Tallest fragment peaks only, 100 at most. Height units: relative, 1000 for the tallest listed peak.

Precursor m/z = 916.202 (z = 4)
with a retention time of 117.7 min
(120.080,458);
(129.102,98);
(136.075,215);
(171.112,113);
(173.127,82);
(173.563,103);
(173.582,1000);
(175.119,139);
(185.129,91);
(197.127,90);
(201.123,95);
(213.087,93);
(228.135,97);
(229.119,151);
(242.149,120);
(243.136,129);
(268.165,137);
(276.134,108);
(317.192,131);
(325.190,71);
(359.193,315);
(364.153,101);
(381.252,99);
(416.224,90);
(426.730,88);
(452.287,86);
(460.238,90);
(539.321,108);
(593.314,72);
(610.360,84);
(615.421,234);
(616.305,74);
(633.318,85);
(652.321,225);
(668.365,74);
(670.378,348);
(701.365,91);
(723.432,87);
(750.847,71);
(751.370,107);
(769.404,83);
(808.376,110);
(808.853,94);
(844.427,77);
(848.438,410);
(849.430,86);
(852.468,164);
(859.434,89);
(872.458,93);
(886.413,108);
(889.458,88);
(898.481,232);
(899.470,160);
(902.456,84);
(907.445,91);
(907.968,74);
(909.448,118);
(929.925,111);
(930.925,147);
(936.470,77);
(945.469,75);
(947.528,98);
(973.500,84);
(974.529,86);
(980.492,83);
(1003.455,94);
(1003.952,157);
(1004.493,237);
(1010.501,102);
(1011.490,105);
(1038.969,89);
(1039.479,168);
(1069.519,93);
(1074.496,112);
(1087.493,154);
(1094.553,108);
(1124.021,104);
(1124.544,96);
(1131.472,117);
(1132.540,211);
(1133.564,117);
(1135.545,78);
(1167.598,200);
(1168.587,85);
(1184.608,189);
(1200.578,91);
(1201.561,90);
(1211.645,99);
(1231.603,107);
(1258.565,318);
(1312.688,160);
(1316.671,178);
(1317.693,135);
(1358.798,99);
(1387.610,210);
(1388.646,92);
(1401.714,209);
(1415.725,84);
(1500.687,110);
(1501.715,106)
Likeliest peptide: IAPVASALETTFDVVAAFSGVDLEGGTC[Methylthio]SHPLTPDK (very high, 99%)
Formula: C161H253N39O54S2; Source protein: Isoleucine--tRNA ligase, mitochondrial (Iars2, Q8BIJ6); Species: Mus musculus
Peak identities: imm F 120.08; y1-H2O 129.10; b2 185.13; internal VAA 242.15; internal APV 268.17; y3 359.19; internal TFD 364.15; b4 381.25; b5 452.29; y4 460.24; b6 539.32; b7 610.36; y6 670.38; b8 723.43; y14 2+ 750.85; b9 852.47; y17 2+ 886.41; y18 2+ 929.93; y19 2+ 1003.46; y19 2+ isotope 1003.95; y20 2+ 1038.97; y20 2+ isotope 1039.48; y21 2+ 1074.50; y22 2+ 1124.02; y12 1258.57; b13 1316.67; y13 1387.61; b14 1415.73; y14 1500.69

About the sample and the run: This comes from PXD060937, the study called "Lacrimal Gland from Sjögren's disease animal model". Sample from Mus musculus. The study compares the lacrimal gland proteome of a mouse model of Sjögren's disease and aqueous-deficient dry eye with wild-type control mice. Lacrimal glands from 38-week-old male NOD-derived NOR/LtJ mice and age- and sex-matched BALB/c controls were analysed by label-free quantitative proteomics. The sample: material: lacrimal gland; strain: NOR/LtJ (NOD-derived); health: Sjögren's disease model (dry eye); time: 38 weeks of age; extract: urea lysate, S-Trap tryptic digest. Peptides were produced with trypsin as the protease. The instrument was Orbitrap Fusion ETD, and the fragmentation method was HCD.